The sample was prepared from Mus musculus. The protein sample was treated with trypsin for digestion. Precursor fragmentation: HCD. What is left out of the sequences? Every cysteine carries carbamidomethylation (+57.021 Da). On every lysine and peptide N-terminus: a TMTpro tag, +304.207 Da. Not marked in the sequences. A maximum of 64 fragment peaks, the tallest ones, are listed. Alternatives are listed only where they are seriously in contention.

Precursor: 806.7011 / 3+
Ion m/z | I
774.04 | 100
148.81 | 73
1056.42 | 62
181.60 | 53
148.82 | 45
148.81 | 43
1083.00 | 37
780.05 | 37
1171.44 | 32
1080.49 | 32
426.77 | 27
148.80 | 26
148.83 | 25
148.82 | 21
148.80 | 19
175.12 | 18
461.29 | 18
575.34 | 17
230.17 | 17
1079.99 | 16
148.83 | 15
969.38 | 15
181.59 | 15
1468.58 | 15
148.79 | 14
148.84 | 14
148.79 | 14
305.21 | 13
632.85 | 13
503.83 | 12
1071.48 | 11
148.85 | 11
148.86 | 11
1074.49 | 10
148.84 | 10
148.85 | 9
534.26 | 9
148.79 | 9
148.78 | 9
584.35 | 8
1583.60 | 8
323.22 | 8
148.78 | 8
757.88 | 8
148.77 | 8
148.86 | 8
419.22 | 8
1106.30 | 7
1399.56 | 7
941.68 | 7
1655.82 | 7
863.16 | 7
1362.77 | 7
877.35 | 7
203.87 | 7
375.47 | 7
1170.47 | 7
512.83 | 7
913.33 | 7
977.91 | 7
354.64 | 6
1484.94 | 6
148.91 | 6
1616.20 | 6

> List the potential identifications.
KDS(+79.97)LDDSGSCMSGSQR [0.99]

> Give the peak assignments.
y1 at 175.12 | y5 at 534.26 | y9 at 969.38 | y10 at 1056.42 | y11 at 1171.44 | y13 at 1399.56 | b2++ at 426.77 | y14-H3PO4 at 1468.58 | y15-H3PO4 at 1583.60 | b3-H3PO4++ at 461.29 | b5-H3PO4++ at 575.34 | b6-H3PO4++ at 632.85 | b10-H3PO4 at 1655.82 | precursor-H3PO4+++ at 774.04 | whole tag at 305.21

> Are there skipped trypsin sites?
Number missed: 1, directly after K1.